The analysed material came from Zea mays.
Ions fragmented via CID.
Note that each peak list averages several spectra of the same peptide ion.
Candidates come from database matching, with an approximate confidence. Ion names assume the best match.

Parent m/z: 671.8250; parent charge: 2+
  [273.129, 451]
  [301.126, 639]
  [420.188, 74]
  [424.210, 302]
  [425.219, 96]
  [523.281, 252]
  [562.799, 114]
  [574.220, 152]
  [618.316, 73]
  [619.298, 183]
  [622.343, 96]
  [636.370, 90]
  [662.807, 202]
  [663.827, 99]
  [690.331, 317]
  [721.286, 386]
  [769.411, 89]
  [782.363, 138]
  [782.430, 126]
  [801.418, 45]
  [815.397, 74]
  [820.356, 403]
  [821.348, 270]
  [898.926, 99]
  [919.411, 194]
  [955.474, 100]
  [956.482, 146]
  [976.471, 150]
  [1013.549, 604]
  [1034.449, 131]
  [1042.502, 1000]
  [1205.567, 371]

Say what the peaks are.
424.210: y4
523.281: y5
622.343: y6
769.411: y7
955.474: y9
1042.502: y10
1205.567: y11
301.126: b2
574.220: b5
721.286: b6
820.356: b7
919.411: b8
273.129: a2
662.807: prec-18(2+)
425.219: y4+i
821.348: b7+i

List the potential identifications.
HYSDAFVVGGYK [confident]

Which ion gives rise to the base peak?
The peak at m/z 1042.502 is the ion y10, which here means the last 10 residues (SDAFVVGGYK), charge 1+.

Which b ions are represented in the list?
b2, b5, b6, b7 and b8.

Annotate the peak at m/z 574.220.
The peak at m/z 574.220 is b5: the first 5 residues (HYSDA), charge 1+.

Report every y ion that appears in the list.
y4, y5, y6, y7, y9, y10 and y11.